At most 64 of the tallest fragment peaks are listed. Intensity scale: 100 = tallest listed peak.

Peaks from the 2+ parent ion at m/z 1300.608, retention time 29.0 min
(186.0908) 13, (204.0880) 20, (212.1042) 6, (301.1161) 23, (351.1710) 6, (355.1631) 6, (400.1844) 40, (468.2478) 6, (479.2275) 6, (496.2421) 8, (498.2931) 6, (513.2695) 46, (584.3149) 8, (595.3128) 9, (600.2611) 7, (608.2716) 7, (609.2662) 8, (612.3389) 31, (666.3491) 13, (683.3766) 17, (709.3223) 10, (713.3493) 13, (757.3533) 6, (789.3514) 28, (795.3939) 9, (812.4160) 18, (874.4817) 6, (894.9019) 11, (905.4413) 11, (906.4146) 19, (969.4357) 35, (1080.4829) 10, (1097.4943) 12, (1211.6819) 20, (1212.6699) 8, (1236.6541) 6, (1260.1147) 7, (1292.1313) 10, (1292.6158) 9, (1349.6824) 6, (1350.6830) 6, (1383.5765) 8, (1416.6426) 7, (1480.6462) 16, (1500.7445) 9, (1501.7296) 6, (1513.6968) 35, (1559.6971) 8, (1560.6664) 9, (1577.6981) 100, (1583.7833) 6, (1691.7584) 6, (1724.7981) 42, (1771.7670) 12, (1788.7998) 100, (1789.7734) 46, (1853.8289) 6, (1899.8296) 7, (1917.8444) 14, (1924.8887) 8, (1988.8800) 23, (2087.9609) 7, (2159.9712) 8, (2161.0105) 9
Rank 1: NADVLVAEPNPPGNDQPYTEQM[Oxidation]GK [very strong, 99%]
Elemental formula: C110H170N30O41S
Calculated mass: 2599.1860 Da
Bond coverage: 17 of 23
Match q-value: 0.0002
Assigned peaks:
mz,ion
1577.6981,y14
1788.7998,y16
513.2695,b5
1724.7981,y16-CH4SO
400.1844,b4
969.4357,y8
1513.6968,y14-CH4SO
612.3389,b6
789.3514,y14++
1988.8800,y18
301.1161,b3
812.4160,b8
683.3766,b7
1480.6462,y13
1917.8444,y17
186.0908,b2
666.3491,b7-NH3
1771.7670,y16-NH3
1097.4943,y9
894.9019,y16++
905.4413,y8-CH4SO
709.3223,y6
1080.4829,y9-NH3
595.3128,b6-NH3
795.3939,b8-NH3
1560.6664,y14-NH3
1924.8887,y18-CH4SO
496.2421,b5-NH3
1383.5765,y12
609.2662,internal-PPGNDQ
1559.6971,y14-H2O
608.2716,y5
1899.8296,y17-H2O
1416.6426,y13-CH4SO
2087.9609,y19
1853.8289,y17-CH4SO
479.2275,y4
212.1042,internal-PN
351.1710,y3
1691.7584,y15
757.3533,y14-CH4SO++

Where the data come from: The biological material was derived from Equus caballus. Sample conditions: material: airway mucus from bronchoalveolar lavage fluid; extract: Alcian Blue precipitated mucus pellet, FASP tryptic digest. Proteolytic enzyme: trypsin. Acquired on Q Exactive HF with HCD.